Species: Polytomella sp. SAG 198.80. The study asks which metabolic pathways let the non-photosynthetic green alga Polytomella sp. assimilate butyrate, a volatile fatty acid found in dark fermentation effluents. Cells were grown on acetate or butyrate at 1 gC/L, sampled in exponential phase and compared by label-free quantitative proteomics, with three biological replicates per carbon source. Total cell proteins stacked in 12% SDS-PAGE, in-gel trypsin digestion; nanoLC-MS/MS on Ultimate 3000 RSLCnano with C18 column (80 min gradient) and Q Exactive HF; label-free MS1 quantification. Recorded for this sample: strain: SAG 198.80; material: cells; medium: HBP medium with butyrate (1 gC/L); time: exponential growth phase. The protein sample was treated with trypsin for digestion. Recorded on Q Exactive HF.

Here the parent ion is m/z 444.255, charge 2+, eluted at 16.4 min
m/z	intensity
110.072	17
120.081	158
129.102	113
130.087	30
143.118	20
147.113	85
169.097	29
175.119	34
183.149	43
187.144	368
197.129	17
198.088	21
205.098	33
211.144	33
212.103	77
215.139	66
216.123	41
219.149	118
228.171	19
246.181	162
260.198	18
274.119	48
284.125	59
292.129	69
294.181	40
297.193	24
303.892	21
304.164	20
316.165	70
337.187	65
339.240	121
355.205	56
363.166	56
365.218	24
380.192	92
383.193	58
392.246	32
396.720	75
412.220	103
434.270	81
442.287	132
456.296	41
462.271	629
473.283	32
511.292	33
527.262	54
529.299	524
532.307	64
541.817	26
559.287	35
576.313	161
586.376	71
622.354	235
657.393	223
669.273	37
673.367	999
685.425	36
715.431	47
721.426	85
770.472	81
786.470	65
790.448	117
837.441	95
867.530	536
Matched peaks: 120.081: immonium F, 129.102: y1-18, 130.087: y1-17, 147.113: y1, 187.144: a2, 197.129: b2-18, 215.139: b2, 294.181: y2, 316.165: int PAF, 337.187: y6(2+), 365.218: y3, 380.192: int PNPA, 462.271: y4, 527.262: int PNPAF, 559.287: y5-17, 576.313: y5, 673.367: y6
ID: TIPNPAFK
Conf.: high, 99%
Modifications: none
Chemical formula: C42H66N10O11
Backbone bonds with an ion: 6 of 7
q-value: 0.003